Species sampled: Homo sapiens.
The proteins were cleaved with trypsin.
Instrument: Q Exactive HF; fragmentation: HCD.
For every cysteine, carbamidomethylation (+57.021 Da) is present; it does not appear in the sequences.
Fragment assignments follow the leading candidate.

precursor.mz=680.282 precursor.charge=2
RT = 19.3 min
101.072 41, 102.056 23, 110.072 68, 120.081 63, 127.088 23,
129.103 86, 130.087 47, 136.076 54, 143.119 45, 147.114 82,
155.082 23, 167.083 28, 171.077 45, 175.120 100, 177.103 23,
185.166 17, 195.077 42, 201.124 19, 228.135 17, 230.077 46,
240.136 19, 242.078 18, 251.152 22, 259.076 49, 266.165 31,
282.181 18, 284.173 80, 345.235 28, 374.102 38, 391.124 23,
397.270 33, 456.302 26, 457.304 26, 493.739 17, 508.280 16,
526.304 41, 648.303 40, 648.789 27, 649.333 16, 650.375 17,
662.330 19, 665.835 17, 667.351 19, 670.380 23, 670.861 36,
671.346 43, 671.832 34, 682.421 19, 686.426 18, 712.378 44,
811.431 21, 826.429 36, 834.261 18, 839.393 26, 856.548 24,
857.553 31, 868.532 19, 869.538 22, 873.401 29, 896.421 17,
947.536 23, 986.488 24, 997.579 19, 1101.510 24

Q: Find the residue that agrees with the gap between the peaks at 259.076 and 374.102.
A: The residue matching the gap of 115.026 is aspartate (D), residue mass 115.027.

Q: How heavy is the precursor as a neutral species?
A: 1358.549 Da, the result of (m/z minus 1.00728) times 2.

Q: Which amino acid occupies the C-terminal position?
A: Lysine [K].

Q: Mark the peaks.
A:
147.114	y1
284.173	y2
526.304	y4
712.378	y5
826.429	y6
493.739	y7 2+
259.076	b2
374.102	b3
834.261	b6
129.103	y1-H2O
130.087	y1-NH3
266.165	y2-H2O
508.280	y4-H2O
195.077	b2-CH4SO
101.072	immonium Q
102.056	immonium E
110.072	immonium H

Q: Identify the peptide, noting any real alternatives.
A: [Gln->pyro-Glu]-QM[Oxidation]DCNWELHK
Chance of being right: 0.99

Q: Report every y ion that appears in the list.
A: y1, y2, y4, y5, y6 and y7.

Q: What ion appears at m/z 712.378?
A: m/z 712.378 = y5; the last 5 residues (WELHK), charge 1+.